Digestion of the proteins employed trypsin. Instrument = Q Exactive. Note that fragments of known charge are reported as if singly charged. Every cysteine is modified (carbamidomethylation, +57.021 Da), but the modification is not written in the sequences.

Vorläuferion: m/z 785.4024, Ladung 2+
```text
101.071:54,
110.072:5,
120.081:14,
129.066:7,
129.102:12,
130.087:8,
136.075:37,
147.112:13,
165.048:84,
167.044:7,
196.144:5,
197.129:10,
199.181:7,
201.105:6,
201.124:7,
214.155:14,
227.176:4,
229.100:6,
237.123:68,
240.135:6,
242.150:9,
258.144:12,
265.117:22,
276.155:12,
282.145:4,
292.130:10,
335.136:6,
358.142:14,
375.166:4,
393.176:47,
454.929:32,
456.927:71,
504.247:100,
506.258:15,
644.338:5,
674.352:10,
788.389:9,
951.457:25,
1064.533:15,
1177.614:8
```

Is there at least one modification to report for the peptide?
No, none.

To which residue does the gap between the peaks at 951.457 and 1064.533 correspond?
For a gap of 113.076, the match is leucine or isoleucine (L/I), with residue mass 113.084.

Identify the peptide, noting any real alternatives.
1. TYQIIYNGLPMEK	0.99

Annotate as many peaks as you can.
147.112 (y1); 276.155 (y2); 504.247 (y4); 674.352 (y6); 788.389 (y7); 951.457 (y8); 1064.533 (y9); 1177.614 (y10); 265.117 (b2); 393.176 (b3); 506.258 (b4); 129.102 (y1-H2O); 130.087 (y1-NH3); 258.144 (y2-H2O); 644.338 (y11-H2O(2+)); 375.166 (b3-H2O); 237.123 (a2); 199.181 (II-CO internal); 201.105 (PM-CO internal); 214.155 (QI-CO internal); 227.176 (II internal); 229.100 (PM internal); 242.150 (QI internal); 292.130 (YQ internal); 335.136 (YNG internal); 358.142 (PME internal); 101.071 (immonium Q); 136.075 (immonium Y)

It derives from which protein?
Glycerol-3-phosphate dehydrogenase [NAD(+)] (DASC09_022750, A0AAV5QKB5, Saccharomycopsis crataegensis), residues 363 to 375.

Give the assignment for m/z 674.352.
At m/z 674.352 the ion is y6, which denotes the last 6 residues (GLPMEK), charge 1+.